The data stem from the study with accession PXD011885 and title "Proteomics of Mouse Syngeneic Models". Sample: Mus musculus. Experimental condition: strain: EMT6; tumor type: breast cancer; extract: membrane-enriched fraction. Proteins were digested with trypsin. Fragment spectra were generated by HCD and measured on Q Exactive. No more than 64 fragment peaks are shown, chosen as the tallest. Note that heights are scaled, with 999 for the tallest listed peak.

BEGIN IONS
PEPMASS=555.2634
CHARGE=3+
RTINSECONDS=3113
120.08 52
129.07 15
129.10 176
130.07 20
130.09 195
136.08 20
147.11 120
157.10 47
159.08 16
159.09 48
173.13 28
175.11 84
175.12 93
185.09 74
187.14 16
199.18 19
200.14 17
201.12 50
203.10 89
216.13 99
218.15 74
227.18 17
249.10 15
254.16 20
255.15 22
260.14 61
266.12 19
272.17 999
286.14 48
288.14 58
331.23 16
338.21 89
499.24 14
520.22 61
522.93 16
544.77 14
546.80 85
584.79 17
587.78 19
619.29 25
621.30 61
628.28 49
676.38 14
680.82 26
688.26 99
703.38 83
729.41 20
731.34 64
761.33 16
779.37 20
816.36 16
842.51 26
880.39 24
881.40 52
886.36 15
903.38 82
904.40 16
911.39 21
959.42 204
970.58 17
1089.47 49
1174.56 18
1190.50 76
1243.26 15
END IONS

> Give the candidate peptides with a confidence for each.
1) TTTWSKPTMQDDPR - near certain, 99%

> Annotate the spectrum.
{"y1+": 175.12, "y2+": 272.17, "y6+": 761.33, "y8+": 959.42, "y10+": 1174.56, "y10++": 587.78, "y11++": 680.82, "y12++": 731.34, "b2+": 203.10, "y2-H2O+": 254.16, "y2-NH3+": 255.15, "b2-H2O+": 185.09, "b3-H2O+": 286.14, "a2+": 175.11, "int. SK": 216.13, "int. TW-CO": 260.14, "int. TW": 288.14, "int. PTMQDD": 688.26, "imm W": 159.09}

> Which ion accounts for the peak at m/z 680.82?
That peak, m/z 680.82, is y11++: the last 11 residues (WSKPTMQDDPR), charge 2+.

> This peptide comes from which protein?
E3 ubiquitin-protein ligase NEDD4 (Nedd4, P46935), residues 430 to 443.